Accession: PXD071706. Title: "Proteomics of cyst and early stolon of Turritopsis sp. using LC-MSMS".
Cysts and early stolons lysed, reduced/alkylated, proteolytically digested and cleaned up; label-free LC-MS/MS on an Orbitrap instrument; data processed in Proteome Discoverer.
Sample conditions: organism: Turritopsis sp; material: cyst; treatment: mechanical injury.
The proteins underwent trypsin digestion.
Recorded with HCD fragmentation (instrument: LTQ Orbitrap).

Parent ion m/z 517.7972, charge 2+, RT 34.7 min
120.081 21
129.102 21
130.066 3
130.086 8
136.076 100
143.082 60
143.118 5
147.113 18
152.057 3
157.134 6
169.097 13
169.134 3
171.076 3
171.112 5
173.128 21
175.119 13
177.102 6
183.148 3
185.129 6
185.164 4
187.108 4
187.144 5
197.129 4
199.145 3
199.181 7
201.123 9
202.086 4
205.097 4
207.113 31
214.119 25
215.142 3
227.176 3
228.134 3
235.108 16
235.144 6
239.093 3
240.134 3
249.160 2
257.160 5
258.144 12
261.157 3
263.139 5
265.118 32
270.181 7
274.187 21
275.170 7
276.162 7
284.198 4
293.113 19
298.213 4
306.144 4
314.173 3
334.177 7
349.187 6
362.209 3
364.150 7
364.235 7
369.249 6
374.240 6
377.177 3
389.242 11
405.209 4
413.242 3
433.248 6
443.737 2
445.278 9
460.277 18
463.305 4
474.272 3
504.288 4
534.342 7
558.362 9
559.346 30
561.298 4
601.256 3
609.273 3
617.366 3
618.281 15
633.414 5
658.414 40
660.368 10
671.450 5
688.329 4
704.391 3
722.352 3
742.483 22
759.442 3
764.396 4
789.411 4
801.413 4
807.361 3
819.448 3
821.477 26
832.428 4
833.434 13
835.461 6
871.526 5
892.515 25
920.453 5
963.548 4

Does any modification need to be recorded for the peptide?
No reportable modification.

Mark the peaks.
| m/z | ion |
|---|---|
| 129.102 | y1-H2O |
| 130.086 | y1-NH3 |
| 136.076 | immonium Y |
| 143.082 | b2 |
| 147.113 | y1 |
| 214.119 | b3 |
| 258.144 | y2-H2O |
| 270.181 | int(VVA) |
| 284.198 | int(VAL) |
| 306.144 | int(AAY) |
| 314.173 | int(ALE) |
| 334.177 | int(AYV) |
| 362.209 | int(YVV) |
| 389.242 | y3 |
| 413.242 | int(VALE) |
| 433.248 | int(AYVV) |
| 460.277 | y4 |
| 559.346 | y5 |
| 658.414 | y6 |
| 759.442 | b8 |
| 821.477 | y7 |
| 892.515 | y8 |
| 963.548 | y9 |

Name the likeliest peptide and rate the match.
AAAYVVALEK, almost certain, 99%

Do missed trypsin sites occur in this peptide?
The peptide contains none.